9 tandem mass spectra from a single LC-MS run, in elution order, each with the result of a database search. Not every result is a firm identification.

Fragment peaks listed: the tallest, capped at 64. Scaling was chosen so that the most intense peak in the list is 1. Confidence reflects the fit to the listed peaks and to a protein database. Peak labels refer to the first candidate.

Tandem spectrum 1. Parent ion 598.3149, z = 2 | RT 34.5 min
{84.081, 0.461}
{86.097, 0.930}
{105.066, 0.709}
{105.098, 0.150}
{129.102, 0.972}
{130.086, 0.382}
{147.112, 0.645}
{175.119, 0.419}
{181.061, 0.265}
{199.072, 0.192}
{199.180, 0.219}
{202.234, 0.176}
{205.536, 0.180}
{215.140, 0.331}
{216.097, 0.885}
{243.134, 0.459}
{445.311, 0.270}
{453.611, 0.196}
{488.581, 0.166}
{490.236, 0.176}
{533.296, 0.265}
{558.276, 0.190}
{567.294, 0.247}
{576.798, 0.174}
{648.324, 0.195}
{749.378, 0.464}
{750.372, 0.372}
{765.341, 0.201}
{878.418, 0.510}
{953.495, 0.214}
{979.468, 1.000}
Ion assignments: -
Proposed peptides: none found

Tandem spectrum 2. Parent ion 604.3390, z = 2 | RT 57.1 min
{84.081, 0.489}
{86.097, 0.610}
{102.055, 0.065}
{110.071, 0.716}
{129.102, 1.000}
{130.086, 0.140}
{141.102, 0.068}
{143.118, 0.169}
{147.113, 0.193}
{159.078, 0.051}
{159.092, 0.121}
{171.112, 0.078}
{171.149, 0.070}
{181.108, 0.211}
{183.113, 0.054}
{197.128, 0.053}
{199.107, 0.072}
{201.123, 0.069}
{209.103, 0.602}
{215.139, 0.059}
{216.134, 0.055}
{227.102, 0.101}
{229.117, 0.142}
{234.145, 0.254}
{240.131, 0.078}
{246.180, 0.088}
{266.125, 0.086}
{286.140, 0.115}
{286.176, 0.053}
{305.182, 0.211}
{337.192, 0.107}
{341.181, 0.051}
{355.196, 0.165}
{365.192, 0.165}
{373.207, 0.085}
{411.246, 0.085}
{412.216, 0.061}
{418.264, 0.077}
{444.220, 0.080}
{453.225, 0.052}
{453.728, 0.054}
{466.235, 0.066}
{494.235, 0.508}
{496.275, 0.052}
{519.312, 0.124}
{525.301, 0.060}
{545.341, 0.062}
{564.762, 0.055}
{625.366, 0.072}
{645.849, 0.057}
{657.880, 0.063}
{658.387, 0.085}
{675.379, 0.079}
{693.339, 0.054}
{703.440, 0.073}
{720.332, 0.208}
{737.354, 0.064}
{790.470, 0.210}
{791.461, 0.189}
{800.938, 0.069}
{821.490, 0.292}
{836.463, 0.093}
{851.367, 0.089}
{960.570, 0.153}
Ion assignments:
147.113 → y1
246.180 → y2
625.366 → y5
821.490 → y7
411.246 → y7++
229.117 → b2
286.140 → b3
129.102 → y1-H2O
130.086 → y1-NH3
466.235 → b5-H2O
201.123 → a2
355.196 → GTPV internal
675.379 → PVHLEV internal
84.081 → Imm-K-NH3
86.097 → Imm-L/I
102.055 → Imm-E
110.071 → Imm-H
Proposed peptides:
1. LDGTPVHLEVK (0.75)

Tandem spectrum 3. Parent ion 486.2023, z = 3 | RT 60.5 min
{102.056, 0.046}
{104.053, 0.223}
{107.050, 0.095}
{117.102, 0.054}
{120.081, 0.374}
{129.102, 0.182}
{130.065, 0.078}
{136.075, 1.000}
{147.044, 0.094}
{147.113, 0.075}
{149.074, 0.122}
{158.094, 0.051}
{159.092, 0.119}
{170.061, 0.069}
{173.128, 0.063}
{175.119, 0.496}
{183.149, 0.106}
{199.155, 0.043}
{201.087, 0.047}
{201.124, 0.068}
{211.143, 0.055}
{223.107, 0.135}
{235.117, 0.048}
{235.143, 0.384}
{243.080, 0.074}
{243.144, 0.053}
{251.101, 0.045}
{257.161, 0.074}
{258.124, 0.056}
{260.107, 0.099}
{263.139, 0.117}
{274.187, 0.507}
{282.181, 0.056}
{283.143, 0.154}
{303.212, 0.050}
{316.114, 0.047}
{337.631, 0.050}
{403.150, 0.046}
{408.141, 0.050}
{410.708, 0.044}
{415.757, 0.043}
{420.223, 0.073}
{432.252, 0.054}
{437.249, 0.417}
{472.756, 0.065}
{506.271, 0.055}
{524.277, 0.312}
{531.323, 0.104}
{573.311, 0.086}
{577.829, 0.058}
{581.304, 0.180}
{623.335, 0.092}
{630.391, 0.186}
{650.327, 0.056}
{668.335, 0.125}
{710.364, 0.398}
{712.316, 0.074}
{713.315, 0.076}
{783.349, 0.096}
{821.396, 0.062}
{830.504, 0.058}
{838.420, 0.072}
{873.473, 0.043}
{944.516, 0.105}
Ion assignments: -
Proposed peptides: no reliable match

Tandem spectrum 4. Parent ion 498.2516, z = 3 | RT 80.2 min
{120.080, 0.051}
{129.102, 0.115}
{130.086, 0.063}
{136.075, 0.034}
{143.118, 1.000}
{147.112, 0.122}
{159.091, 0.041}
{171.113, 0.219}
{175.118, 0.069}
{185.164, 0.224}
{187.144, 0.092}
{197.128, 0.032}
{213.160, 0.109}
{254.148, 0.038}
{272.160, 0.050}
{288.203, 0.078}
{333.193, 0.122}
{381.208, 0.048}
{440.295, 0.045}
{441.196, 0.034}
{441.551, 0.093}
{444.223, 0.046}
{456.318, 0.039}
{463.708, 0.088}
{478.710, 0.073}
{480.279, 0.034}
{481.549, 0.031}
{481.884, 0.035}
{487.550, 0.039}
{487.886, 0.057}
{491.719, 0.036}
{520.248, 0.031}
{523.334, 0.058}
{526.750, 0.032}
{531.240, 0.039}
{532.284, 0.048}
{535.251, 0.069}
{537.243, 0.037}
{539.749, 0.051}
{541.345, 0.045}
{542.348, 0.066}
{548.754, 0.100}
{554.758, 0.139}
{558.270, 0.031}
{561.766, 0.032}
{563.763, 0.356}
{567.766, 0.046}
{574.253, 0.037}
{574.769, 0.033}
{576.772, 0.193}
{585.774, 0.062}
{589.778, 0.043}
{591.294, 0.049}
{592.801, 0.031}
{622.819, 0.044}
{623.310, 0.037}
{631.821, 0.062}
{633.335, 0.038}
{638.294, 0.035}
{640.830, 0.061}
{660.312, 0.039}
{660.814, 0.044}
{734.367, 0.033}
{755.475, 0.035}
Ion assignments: -
Proposed peptides: no confident match

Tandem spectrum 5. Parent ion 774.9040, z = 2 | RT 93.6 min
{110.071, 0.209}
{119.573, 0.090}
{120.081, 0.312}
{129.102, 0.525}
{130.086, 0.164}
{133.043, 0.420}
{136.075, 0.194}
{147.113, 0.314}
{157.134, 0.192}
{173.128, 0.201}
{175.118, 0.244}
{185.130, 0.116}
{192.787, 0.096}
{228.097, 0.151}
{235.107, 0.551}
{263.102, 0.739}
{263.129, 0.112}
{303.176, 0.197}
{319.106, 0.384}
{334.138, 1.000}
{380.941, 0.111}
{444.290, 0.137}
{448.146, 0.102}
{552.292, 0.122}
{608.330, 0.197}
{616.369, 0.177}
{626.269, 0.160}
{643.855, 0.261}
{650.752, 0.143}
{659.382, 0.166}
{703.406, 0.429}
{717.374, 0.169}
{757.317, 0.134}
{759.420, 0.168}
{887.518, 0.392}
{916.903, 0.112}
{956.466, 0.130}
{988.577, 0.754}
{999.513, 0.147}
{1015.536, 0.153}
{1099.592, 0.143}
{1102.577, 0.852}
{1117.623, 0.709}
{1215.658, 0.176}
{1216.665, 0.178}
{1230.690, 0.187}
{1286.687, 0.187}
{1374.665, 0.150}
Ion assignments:
175.118 → y1
444.290 → y4
616.369 → y6
703.406 → y7
887.518 → y9
988.577 → y10
1117.623 → y11
1230.690 → y12
319.106 → b3
1374.665 → b14
1099.592 → y11-H2O
133.043 → Imm-C(cam)
Proposed peptides:
1. TGC[Carbamidomethyl]IETIASATGIVR (0.98)
Mods: carbamidomethylation on C3; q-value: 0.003
Probably mixed in: DFALSDQIRDQLK, charge 2, m/z 774.91; its peaks: y1 147.113, b2 263.102, b3 334.138, y5 659.382, y9 1102.577, y10 1215.658

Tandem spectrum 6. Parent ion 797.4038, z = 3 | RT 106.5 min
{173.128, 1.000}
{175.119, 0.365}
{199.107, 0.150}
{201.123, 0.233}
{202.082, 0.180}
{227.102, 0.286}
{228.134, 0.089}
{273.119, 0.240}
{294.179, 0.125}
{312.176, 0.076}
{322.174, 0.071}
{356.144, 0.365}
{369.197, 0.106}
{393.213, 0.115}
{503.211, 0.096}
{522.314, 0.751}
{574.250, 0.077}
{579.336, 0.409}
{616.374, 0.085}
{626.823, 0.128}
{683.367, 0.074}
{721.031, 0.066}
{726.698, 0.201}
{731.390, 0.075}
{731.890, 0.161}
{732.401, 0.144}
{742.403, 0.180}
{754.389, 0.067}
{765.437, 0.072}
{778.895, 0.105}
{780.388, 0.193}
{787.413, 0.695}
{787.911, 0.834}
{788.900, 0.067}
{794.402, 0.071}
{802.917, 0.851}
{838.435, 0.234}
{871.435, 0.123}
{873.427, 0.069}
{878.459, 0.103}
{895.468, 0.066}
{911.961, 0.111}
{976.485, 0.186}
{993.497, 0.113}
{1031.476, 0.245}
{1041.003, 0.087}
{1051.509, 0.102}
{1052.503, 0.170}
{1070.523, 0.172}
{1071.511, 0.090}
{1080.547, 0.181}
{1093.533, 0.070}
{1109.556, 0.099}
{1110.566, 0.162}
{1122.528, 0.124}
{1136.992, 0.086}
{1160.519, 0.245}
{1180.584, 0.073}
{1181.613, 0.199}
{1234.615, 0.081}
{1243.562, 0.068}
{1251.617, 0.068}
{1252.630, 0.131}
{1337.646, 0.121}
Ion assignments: -
Proposed peptides: none found

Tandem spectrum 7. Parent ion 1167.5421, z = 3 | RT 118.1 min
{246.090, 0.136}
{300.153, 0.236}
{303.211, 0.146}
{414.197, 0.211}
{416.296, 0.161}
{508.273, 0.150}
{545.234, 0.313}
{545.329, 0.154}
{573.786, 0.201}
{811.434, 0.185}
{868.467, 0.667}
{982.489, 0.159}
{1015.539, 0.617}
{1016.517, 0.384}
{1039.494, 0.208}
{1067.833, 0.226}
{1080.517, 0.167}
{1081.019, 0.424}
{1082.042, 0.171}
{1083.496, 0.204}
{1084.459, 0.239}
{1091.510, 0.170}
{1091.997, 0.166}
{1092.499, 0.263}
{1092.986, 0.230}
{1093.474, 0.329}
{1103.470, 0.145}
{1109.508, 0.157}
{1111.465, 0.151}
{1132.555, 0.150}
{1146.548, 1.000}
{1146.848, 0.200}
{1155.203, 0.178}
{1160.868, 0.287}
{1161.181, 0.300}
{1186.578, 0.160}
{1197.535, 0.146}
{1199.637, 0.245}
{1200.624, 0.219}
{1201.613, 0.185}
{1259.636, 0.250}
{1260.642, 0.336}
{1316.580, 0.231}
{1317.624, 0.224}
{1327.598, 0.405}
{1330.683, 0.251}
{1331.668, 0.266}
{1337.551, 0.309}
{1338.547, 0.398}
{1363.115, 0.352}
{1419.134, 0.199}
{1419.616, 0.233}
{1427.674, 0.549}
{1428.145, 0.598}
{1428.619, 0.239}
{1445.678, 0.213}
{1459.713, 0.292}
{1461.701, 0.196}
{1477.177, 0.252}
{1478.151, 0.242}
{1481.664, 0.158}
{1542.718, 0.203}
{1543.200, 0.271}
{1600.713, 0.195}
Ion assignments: -
Proposed peptides: none found

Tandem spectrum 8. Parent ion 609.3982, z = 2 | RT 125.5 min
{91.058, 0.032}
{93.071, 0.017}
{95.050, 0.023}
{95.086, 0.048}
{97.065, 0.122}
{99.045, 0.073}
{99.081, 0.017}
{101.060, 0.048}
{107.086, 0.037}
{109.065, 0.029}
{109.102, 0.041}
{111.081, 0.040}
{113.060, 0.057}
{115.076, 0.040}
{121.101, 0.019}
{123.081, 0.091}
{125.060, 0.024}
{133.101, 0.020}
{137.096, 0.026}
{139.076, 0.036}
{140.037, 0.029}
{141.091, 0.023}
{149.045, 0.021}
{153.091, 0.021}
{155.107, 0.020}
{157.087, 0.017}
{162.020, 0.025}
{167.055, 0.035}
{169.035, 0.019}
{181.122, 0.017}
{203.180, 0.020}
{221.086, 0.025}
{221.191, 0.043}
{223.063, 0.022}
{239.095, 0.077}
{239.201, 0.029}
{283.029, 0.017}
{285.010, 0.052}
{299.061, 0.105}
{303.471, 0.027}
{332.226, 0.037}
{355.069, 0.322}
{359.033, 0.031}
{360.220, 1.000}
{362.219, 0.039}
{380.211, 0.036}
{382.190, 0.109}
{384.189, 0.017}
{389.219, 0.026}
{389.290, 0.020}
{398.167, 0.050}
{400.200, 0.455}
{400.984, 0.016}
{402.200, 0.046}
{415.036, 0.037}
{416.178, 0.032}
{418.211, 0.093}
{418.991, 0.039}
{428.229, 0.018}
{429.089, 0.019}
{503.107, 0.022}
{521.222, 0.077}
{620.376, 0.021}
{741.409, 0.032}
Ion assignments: -
Proposed peptides: unidentified

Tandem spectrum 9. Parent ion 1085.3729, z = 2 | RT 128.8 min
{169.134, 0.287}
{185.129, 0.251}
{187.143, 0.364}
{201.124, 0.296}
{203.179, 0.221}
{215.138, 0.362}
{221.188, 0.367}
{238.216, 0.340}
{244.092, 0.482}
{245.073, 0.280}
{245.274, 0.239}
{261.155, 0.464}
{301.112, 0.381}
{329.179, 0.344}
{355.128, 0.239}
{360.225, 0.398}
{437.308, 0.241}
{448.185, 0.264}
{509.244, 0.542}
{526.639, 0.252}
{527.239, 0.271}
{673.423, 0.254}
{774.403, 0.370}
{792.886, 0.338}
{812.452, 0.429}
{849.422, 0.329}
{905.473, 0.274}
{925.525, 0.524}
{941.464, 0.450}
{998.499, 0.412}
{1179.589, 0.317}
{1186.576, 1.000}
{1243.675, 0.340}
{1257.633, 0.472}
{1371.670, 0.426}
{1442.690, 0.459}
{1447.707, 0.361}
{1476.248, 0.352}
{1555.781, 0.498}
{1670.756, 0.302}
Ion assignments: -
Proposed peptides: no reliable match
A peptide near this m/z would explain some peaks: NEGFKELLDTLADHLLANAPESVEEALGQK, charge 3, m/z 1084.55; its peaks: b2 244.092, b3 301.112, b4 448.185, y7 774.403, y12 1257.633, y13 1371.670

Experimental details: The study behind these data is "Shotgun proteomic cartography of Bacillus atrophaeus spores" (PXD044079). Species of origin: Bacillus atrophaeus ATCC 9372. The sample: strain: ATCC 9372; material: spores; extract: SDS-PAGE single band, trypsin digest. Cleaved with trypsin. Mass spectrometer: Q Exactive HF.